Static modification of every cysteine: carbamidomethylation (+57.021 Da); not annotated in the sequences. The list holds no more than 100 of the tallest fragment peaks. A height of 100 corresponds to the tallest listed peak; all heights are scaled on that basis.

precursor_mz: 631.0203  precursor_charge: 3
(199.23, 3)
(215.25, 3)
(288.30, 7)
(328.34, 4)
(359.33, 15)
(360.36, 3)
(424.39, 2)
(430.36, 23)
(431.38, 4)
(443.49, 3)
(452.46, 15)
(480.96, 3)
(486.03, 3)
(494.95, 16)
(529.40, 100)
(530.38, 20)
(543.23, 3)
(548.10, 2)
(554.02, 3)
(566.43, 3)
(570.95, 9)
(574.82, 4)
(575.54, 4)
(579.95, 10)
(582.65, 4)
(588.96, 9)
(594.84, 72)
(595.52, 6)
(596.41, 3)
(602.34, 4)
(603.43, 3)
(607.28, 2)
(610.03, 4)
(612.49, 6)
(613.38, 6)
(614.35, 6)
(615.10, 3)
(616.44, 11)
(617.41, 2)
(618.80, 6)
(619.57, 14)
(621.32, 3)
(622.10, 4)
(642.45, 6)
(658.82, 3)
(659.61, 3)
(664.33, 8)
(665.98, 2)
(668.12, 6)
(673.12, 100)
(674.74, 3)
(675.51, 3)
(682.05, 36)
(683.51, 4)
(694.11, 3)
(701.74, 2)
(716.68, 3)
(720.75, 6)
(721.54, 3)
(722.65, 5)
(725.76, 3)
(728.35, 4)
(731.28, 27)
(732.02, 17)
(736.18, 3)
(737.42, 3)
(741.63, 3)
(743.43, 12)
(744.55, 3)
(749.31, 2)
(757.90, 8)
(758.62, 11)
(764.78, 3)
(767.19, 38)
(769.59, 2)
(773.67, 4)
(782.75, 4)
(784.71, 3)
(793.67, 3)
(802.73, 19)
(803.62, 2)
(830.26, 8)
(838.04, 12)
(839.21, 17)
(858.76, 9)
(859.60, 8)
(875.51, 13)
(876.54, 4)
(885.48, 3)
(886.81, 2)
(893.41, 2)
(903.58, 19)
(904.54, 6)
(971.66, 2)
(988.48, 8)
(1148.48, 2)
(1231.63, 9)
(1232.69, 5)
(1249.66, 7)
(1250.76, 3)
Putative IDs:
1) TLINTANFICTIVAAIR (0.99)
Modifications: only the fixed ones | Monoisotopic mass: 1890.0397 Da | Error: -0.3 ppm | Bonds covered: 10 of 16 | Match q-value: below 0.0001 | Protein match: DUF1772 domain-containing protein (A0A8W8HSE0) | Residues: 137-153 | Organism: Magallana gigas | Neutral mass: 1890.039 Da | Residues the ladder does not order: T1-L2, N4-F8, I16-R17
Annotated peaks: 673.12 [b12-H2O^2]; 529.40 [y5]; 767.19 [b14^2]; 682.05 [b12^2]; 731.28 [b13^2]; 430.36 [y4]; 530.38 [y5+i]; 802.73 [b15^2]; 903.58 [y8]; 839.21 [y15^2]; 494.95 [b9^2]; 359.33 [y3]; 452.46 [y8^2]; 875.51 [b8]; 743.43 [y7]; 616.44 [b11-H2O^2]; 1231.63 [b11-H2O]; 757.90 [b14-H2O^2]; 1249.66 [b11]; 288.30 [y2]; 642.45 [y6]; 904.54 [y8+i]; 328.34 [b3]; 431.38 [y4+i]; 876.54 [b8+i]; 1250.76 [b11+i]; 744.55 [y7+i]; 215.25 [b2]; 360.36 [y3+i]

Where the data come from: The biological material was derived from Magallana gigas. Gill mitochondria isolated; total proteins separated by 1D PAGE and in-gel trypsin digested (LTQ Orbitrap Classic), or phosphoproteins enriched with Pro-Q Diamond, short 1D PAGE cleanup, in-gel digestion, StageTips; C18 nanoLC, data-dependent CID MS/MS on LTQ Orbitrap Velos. Sample conditions: material: gill mitochondria; extract: phosphoprotein-enriched mitochondrial proteins. The protease here was trypsin. The fragment scans are low resolution (about ±0.5 m/z).